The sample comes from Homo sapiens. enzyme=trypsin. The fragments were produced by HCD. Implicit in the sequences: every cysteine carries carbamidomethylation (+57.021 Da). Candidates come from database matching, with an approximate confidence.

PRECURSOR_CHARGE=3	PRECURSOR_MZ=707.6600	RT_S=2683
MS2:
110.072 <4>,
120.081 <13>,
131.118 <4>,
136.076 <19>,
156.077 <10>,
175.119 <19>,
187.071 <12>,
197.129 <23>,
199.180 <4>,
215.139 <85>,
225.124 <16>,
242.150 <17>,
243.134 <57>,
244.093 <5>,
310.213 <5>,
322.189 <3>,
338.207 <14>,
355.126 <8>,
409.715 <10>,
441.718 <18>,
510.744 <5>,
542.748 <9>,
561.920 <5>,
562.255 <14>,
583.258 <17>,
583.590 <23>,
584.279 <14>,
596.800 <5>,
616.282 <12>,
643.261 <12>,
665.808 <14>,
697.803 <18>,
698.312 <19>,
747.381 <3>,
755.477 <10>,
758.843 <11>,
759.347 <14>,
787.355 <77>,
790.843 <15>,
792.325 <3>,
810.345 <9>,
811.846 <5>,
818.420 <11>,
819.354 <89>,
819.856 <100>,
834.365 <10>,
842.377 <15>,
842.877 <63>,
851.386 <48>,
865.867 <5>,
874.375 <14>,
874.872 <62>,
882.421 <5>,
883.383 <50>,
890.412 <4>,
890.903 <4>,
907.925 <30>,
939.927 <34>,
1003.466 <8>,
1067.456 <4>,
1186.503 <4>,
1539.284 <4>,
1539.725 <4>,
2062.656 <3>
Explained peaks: y13²⁺ 13C at 819.856 | y13²⁺ at 819.354 | a2 at 215.139 | y13-CH4SO²⁺ at 787.355 | y14-NH3²⁺ at 874.872 | b2 at 243.134 | y14²⁺ at 883.383 | y14-CH4SO²⁺ at 851.386 | y15²⁺ at 939.927 | y15-CH4SO²⁺ at 907.925 | imm. Y at 136.076 | y1 at 175.119 | y10²⁺ at 697.803 | y6²⁺ at 441.718 | int IQ at 242.150 | b2-H2O at 225.124 | y12²⁺ at 790.843 | y12-CH4SO²⁺ 13C at 759.347 | b3-H2O at 338.207 | y14-H2O²⁺ at 874.375 | y10-CH4SO²⁺ at 665.808 | y9-CH4SO²⁺ at 584.279 | imm. F at 120.081 | y9²⁺ at 616.282 | int GE at 187.071 | y12-CH4SO²⁺ at 758.843 | y6-CH4SO²⁺ at 409.715 | y8²⁺ at 542.748 | y13-H2O²⁺ at 810.345 | int GGE at 244.093 | y6 at 882.421 | y8-CH4SO²⁺ at 510.744 | y8-NH3 at 1067.456 | b8 at 890.412 | y2 at 322.189
Ranked matches: {"ELIQGGEYFSDEQM(ox)RFR": 0.99}
Mods: oxidation on M14 | Calculated mass: 2119.9633 Da | Matched intensity: 75% | Cleavages seen: 10 of 16 | Residues whose order the peaks leave open: E1-L2, G6-E7, S10-D11, E12-R15